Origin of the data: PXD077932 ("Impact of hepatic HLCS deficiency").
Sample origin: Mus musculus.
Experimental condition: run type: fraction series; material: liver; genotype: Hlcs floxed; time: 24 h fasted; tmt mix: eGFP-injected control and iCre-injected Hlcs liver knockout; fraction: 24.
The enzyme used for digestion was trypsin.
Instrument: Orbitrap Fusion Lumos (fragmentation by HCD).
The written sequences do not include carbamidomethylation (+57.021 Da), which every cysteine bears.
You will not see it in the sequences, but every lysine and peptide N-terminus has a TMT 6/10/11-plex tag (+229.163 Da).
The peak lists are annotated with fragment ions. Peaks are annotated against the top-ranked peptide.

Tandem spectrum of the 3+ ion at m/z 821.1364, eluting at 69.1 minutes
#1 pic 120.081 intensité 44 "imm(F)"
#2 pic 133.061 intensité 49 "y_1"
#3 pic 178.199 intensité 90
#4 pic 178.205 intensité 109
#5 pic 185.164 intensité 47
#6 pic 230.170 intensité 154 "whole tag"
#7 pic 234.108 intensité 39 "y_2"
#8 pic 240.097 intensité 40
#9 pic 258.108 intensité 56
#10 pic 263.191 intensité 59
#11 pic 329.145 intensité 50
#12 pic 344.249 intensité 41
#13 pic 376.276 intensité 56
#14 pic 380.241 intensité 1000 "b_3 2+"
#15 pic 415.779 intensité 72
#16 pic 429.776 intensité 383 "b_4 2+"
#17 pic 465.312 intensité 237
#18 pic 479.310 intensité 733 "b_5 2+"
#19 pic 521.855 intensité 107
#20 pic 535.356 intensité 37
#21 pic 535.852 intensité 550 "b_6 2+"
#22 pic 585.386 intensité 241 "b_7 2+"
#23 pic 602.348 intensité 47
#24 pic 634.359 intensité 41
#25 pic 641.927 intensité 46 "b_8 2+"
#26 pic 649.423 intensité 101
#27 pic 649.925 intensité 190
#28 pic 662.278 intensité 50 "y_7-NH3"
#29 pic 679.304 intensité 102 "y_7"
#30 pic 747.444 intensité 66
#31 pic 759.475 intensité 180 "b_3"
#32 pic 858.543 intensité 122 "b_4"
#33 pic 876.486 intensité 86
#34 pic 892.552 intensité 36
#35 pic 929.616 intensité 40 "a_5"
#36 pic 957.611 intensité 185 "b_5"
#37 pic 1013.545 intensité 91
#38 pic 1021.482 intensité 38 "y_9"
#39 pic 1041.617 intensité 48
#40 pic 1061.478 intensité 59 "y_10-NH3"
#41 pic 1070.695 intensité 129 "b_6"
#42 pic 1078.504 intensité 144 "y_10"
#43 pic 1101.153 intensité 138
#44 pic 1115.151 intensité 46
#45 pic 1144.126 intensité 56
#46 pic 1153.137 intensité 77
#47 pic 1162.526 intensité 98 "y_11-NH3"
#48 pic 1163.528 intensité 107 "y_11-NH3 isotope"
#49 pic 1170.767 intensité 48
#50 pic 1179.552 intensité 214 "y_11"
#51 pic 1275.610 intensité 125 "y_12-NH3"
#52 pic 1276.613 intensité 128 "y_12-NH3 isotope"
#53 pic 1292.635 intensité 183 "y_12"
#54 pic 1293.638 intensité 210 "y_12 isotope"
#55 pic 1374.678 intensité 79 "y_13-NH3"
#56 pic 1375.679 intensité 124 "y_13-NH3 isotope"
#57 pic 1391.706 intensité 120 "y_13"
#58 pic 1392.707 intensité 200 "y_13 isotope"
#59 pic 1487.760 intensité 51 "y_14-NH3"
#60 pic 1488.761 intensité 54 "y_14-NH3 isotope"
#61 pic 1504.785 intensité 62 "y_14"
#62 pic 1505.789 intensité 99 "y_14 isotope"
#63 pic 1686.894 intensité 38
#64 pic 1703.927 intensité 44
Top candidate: KGDVVIVLTGWRPGSGFTN
Probability: 0.99
PTMs: only the fixed ones
Chemical formula: C107[13C]8H183N27[15N]2O30
Theoretical neutral mass: 2460.3895 Da
Intensity explained: 74%
Bonds covered: 11 of 18
Protein match: Pyruvate kinase PKM (Pkm, P52480)
Position in protein: 505-523
Neutral mass: 2460.387 Da
Cleavage: one end was not made by the enzyme